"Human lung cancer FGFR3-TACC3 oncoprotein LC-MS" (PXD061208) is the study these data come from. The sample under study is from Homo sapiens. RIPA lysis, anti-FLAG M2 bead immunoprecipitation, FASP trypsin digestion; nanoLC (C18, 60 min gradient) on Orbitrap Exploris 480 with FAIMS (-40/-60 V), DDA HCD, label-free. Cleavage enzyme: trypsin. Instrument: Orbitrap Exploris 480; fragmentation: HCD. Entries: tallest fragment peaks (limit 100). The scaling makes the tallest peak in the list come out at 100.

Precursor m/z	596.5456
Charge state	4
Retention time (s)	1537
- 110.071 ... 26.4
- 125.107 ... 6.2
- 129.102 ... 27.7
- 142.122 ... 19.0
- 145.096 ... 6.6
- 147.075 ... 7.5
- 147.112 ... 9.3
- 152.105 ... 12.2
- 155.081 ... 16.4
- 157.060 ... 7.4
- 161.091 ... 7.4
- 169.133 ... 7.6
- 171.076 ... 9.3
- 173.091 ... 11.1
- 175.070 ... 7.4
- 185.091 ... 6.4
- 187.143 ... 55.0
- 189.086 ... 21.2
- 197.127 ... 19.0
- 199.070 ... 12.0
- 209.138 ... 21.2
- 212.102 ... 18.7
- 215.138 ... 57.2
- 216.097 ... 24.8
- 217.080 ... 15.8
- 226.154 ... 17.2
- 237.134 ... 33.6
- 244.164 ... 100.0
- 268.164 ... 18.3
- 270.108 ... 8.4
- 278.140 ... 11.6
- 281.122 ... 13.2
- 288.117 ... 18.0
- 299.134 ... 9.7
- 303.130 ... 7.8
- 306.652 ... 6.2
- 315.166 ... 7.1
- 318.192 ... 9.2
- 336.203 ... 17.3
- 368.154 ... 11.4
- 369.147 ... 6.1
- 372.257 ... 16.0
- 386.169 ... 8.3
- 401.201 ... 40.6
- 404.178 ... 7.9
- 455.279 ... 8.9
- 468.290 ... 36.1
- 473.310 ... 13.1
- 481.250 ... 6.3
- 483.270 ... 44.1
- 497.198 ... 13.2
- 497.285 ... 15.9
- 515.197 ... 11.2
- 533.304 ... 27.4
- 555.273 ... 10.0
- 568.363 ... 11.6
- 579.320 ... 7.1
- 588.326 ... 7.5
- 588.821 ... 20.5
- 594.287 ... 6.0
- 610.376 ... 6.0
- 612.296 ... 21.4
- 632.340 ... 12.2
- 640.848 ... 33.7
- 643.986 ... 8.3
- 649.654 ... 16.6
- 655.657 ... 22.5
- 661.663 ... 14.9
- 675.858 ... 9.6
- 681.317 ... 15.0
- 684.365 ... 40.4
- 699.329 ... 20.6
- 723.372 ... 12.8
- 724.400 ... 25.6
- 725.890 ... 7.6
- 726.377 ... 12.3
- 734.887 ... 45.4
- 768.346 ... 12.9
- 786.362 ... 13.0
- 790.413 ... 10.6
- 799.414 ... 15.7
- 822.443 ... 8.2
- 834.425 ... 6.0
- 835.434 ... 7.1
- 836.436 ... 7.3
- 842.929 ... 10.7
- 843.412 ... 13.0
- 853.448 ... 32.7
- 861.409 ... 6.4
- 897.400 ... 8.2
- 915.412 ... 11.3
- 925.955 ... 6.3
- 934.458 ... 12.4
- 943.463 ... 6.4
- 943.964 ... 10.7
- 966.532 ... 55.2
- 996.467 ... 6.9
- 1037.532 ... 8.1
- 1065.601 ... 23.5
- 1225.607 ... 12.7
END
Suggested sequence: LTADPGGSSETSSQVLENHTKPK
Reliability: confident
Mods: none
Elemental formula: C99H163N29O39
Precursor mass error: -5.4 ppm
Intensity explained: 72%
Bond coverage: 18 of 22
Residues the ladder does not order: L1-T2, A3-D4, S13-Q14, N18-H19
Peak annotations:
mz,ion
147.112,y1
244.164,y2
372.257,y3
473.310,y4
724.400,y6
853.448,y7
966.532,y8
1065.601,y9
533.304,y9++
640.848,y11++
684.365,y12++
734.887,y13++
799.414,y14++
842.929,y15++
943.463,y18++
661.663,y19+++
215.138,b2
401.201,b4
555.273,b6
612.296,b7
699.329,b8
786.362,b9
915.412,b10
129.102,y1-H2O
226.154,y2-H2O
835.434,y7-H2O
588.326,y10-H2O++
588.821,y10-NH3++
632.340,y11-NH3++
675.858,y12-NH3++
725.890,y13-H2O++
726.377,y13-NH3++
790.413,y14-H2O++
934.458,y18-H2O++
197.127,b2-H2O
268.164,b3-H2O
594.287,b7-H2O
681.317,b8-H2O
768.346,b9-H2O
897.400,b10-H2O
187.143,a2
145.096,internal TA-CO
147.075,internal SS-CO
155.081,internal PG
157.060,internal SS-H2O
161.091,internal TS-CO
171.076,internal TS-H2O
173.091,internal TA
175.070,internal SS
189.086,internal TS
199.070,internal SE-H2O
212.102,internal PGG
216.097,internal SQ
217.080,internal SE
270.108,internal DPG
288.117,internal TAD
299.134,internal PGGS
303.130,internal SSQ
315.166,internal SQV
386.169,internal PGGSS
404.178,internal TSSQ
481.250,internal NHTK
110.071,immonium H
836.436,y7-H2O iso1
943.964,y18++ iso1